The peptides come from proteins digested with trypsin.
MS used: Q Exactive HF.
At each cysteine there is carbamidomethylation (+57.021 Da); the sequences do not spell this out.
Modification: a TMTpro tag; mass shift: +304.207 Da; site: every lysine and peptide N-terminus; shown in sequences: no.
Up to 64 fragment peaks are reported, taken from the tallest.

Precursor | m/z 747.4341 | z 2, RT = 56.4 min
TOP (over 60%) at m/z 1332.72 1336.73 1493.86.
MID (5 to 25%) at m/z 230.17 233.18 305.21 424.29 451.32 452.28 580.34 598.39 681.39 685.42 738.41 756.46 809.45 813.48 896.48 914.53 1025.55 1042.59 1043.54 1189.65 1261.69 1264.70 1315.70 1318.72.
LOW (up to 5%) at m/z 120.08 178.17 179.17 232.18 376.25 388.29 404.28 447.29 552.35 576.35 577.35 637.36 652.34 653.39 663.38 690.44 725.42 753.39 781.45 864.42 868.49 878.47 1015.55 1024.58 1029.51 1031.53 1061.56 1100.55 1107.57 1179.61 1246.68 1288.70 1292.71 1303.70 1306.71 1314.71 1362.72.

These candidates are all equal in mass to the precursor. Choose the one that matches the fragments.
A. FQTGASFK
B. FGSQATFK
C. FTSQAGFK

A; FQTGASFK. Count the b and y ions that match: 14 for A, 6 for B and 6 for C.

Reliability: 99%
Assigned peaks: 451.32: y1 +K | 598.39: y2 +F | 685.42: y3 +S | 756.46: y4 +A | 813.48: y5 +G | 914.53: y6 +T | 1042.59: y7 +Q | 452.28: b1 +F | 580.34: b2 +Q | 681.39: b3 +T | 738.41: b4 +G | 809.45: b5 +A | 896.48: b6 +S | 1043.54: b7 +F | 1024.58: y7-H2O | 663.38: b3-H2O | 878.47: b6-H2O | 424.29: a1 | 552.35: a2 | 653.39: a3 | 781.45: a5 | 868.49: a6 | 1015.55: a7 | 1493.86: parent | 120.08: imm(F) | 305.21: intact tag